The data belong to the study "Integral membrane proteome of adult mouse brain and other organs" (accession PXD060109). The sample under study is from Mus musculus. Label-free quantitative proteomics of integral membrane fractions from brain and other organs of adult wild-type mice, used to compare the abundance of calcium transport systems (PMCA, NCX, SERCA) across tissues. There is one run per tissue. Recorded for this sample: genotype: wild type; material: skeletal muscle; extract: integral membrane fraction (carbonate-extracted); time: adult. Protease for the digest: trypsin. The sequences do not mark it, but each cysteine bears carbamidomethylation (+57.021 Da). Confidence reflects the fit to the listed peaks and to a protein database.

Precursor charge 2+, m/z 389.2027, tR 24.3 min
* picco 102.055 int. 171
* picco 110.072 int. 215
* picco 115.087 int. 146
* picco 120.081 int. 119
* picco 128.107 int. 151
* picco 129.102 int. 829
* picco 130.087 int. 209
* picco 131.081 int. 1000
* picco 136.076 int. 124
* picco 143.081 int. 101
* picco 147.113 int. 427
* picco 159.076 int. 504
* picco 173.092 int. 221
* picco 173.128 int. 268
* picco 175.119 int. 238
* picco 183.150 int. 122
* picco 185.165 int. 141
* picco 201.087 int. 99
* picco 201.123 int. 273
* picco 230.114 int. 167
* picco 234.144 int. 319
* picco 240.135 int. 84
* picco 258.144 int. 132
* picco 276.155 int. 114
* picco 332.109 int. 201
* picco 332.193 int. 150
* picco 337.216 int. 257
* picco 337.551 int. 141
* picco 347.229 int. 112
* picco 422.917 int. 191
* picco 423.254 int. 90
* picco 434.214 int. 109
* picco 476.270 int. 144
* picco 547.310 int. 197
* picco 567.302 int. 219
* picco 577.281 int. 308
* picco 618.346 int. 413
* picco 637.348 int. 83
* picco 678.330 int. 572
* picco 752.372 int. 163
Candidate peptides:
1. VTDDISK (98%)
Molecular formula: C32H56N8O14 | Precursor error: -1.0 ppm | Bond coverage: 5 of 6 | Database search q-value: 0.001 | From protein: Nebulin (Neb, A0A571BF58) | Residues: 6016-6022 | Taxon: Mus musculus | Measured neutral mass: 776.391 Da | Residues the ladder does not order: none
Fragment ions:
y1 +K	147.113
y2 +S	234.144
y3 +I	347.229
y5 +DD	577.281
y6 +T	678.330
b2 +VT	201.123
y1-18	129.102
y1-17	130.087
a2	173.128
internal-TDD	332.109